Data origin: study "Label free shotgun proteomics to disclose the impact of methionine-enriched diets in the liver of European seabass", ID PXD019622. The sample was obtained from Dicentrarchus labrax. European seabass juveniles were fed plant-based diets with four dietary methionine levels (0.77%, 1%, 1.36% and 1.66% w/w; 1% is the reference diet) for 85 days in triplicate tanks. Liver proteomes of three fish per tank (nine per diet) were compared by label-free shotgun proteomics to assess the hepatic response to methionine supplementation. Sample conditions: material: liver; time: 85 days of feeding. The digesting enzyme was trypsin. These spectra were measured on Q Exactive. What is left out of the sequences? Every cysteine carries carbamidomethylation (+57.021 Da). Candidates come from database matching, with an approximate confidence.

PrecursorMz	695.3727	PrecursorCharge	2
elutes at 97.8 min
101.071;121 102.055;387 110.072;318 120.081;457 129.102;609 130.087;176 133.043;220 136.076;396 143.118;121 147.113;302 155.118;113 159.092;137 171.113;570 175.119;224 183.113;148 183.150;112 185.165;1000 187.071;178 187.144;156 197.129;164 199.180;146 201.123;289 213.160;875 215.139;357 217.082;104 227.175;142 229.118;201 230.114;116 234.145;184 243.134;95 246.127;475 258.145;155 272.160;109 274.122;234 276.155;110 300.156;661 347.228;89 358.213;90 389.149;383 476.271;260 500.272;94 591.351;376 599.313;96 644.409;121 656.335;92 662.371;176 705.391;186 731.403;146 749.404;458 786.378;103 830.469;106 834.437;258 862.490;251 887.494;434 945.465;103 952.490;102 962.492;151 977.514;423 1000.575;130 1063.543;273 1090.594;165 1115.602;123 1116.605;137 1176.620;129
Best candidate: LGEIDLSSVSIEK
Reliability: highly likely, 90%
Modified residues: none
Precursor mass error: -6.5 ppm
Share of listed intensity explained: 32%
Cleavages seen: 9 of 12
Species: Dicentrarchus labrax
Order not fixed by the main ion series: L1-G2, S8-V9, S10-I11
Annotated peaks: 102.055 [imm(E)]; 129.102 [y1-H2O]; 130.087 [y1-NH3]; 143.118 [a2]; 147.113 [y1]; 171.113 [b2]; 258.145 [y2-H2O]; 272.160 [a3]; 276.155 [y2]; 300.156 [b3]; 476.271 [y4]; 662.371 [y6]; 749.404 [y7]; 862.490 [y8]; 977.514 [y9]; 1090.594 [y10]